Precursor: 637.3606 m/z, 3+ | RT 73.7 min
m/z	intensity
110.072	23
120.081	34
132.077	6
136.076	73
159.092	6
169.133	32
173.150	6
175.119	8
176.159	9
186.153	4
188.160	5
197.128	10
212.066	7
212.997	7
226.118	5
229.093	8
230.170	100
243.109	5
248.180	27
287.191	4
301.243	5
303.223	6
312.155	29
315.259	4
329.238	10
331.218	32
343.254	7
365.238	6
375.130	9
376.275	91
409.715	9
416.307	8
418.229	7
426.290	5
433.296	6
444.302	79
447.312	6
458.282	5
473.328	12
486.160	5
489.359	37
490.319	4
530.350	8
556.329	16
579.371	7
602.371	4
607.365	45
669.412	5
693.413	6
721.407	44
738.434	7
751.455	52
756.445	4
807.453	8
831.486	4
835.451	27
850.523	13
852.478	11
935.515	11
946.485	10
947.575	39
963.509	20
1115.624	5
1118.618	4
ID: [+229.1629]-TLYNNQPVDFLK[+229.1629]
Confidence in the match: firm
Modified residues: a TMT 6/10/11-plex tag on the N-terminus and a TMT 6/10/11-plex tag on K12; Monoisotopic mass: 1909.0715 Da; Precursor error: -6.0 ppm; Bonds covered: 10 of 11; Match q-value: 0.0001; Precursor neutral mass: 1909.060 Da; Order not shown by the fragments: D9-F10
Ions assigned: 376.275 = y1 | 489.359 = y2 | 751.455 = y4 | 850.523 = y5 | 947.575 = y6 | 331.218 = b1 | 444.302 = b2 | 607.365 = b3 | 721.407 = b4 | 835.451 = b5 | 963.509 = b6 | 426.290 = b2-H2O | 946.485 = b6-NH3 | 303.223 = a1 | 416.307 = a2 | 579.371 = a3 | 693.413 = a4 | 807.453 = a5 | 935.515 = a6 | 169.133 = PV-CO internal | 197.128 = PV internal | 226.118 = QP internal | 229.093 = NN internal | 243.109 = NQ internal | 312.155 = PVD internal | 120.081 = Imm-F | 136.076 = Imm-Y | 230.170 = intact tag

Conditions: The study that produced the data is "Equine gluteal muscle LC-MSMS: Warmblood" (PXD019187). Source species: Equus caballus. Sample details: strain: Warmblood; material: gluteus medius muscle; mixed groups: myofibrillar myopathy and control horses in one TMT10 set; extract: RIPA buffer protein extract, tryptic peptides. The enzyme used for digestion was trypsin. The instrument was Q Exactive HF.